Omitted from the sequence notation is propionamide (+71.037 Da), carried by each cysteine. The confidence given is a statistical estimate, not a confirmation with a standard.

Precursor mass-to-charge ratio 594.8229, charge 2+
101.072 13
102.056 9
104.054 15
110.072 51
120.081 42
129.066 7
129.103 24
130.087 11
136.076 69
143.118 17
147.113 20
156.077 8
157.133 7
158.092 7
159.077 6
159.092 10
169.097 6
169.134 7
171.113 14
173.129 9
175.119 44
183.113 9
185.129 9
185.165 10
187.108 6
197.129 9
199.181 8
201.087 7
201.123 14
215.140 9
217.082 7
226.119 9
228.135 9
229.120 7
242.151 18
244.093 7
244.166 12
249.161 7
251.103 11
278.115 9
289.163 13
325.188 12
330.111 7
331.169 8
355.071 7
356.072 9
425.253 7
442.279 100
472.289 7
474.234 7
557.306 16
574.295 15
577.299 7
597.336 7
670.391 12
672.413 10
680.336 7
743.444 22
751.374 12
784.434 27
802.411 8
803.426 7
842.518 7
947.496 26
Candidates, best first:
#1 AGLYNLDPAVR, 50%
#2 AGIYNLDPAVR, 50%
I/L variants: identical fragment masses.
Measured neutral mass: 1187.631 Da
Annotation (first sequence):
442.279 → y4
136.076 → immonium Y
175.119 → y1
784.434 → y7
947.496 → y8
242.151 → b3
557.306 → y5
101.072 → a2
670.391 → y6
158.092 → y1-NH3
425.253 → y4-NH3
129.066 → b2

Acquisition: Peptides were generated by digestion with trypsin. Instrument | Q Exactive.